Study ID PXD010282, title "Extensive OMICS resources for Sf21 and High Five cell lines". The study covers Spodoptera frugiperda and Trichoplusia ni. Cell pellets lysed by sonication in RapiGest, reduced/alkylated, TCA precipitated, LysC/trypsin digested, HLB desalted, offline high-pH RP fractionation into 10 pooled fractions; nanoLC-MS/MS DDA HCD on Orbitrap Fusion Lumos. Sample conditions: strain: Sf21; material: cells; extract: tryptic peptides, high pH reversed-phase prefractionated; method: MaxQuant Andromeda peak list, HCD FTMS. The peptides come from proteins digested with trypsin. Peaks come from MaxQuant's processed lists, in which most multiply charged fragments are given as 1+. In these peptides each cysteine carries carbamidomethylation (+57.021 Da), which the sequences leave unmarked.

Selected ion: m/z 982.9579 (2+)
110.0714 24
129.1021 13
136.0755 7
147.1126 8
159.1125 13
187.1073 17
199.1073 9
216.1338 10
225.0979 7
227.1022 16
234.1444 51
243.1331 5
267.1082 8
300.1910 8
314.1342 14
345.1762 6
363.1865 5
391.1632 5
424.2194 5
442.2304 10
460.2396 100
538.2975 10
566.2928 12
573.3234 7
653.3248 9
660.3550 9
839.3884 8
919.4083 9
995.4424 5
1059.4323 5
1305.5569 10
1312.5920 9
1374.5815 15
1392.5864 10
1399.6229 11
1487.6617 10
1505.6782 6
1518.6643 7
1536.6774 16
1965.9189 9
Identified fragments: H immonium = 110.07, y1-H2O = 129.10, Y immonium = 136.08, y1 = 147.11, a2 = 159.11, b2 = 187.11, int PE-CO = 199.11, y2-H2O = 216.13, int HS = 225.10, int PE = 227.10, y2 = 234.14, int LE = 243.13, int EH = 267.11, b3 = 300.19, int PES = 314.13, y3-H2O = 345.18, y3 = 363.19, y4-H2O = 442.23, y4 = 460.24, a5 = 538.30, b5 = 566.29, y5 = 573.32, b6 = 653.32, y6 = 660.36, b8 = 839.39, b10-H2O = 995.44, b12 = 1305.56, y12 = 1312.59, b13-H2O = 1374.58, b13 = 1392.59, y13 = 1399.62, b14-H2O = 1487.66, b14 = 1505.68, y14-H2O = 1518.66, y14 = 1536.68
Leading candidate: SVLEHSGESSYESLPESK
Certainty: 99%
Modified residues: none; Intensity explained: 94%; Bond coverage: 12 of 17; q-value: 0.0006; Measured neutral mass: 1963.901 Da